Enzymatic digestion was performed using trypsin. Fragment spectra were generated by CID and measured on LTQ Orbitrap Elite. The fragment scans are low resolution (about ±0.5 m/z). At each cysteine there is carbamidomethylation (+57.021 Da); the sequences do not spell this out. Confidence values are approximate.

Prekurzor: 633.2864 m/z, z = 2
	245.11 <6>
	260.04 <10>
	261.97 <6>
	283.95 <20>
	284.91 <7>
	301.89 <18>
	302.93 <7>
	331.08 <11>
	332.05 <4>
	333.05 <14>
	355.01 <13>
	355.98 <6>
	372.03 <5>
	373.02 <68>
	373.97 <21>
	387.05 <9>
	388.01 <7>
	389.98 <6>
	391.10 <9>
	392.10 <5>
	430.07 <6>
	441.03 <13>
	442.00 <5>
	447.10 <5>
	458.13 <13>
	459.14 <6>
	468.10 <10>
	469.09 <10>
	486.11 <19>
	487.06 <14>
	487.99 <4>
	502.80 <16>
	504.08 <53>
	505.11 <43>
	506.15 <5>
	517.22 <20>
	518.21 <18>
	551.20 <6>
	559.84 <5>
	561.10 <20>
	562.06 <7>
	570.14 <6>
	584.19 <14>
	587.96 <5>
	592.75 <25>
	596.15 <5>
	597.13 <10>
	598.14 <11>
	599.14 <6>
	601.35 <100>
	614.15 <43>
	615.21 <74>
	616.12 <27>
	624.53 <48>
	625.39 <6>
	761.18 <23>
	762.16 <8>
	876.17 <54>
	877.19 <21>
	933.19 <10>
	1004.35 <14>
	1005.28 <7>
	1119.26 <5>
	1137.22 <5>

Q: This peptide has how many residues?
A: Residues: 11.

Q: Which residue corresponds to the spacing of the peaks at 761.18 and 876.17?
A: The match is aspartate (D): gap 114.99, residue mass 115.03.

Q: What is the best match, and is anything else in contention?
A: M[Oxidation]NKDEAGGNWK (confidence 0.99)

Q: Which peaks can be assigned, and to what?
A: 333.05 y2, 447.10 y3, 504.08 y4, 561.10 y5, 761.18 y7, 876.17 y8, 1004.35 y9, 502.80 y9++, 261.97 b2, 389.98 b3, 762.16 b7, 933.19 b9, 1119.26 b10, 430.07 y3-NH3, 486.11 y4-H2O, 372.03 b3-H2O, 373.02 b3-NH3, 624.53 precursor-H2O++, 373.97 b3-NH3 M+1, 562.06 y5 M+1, 877.19 y8 M+1, 1005.28 y9 M+1

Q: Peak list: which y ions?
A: y2, y3, y4, y5, y7, y8 and y9.

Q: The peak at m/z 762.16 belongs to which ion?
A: The ion b7 gives the peak at m/z 762.16; it corresponds to the first 7 residues (MNKDEAG), charge 1+.

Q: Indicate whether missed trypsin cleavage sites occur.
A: 1, namely after K3.

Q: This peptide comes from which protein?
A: UPF0337 protein YjbJ (yjbJ, P68207), residues 1 to 11.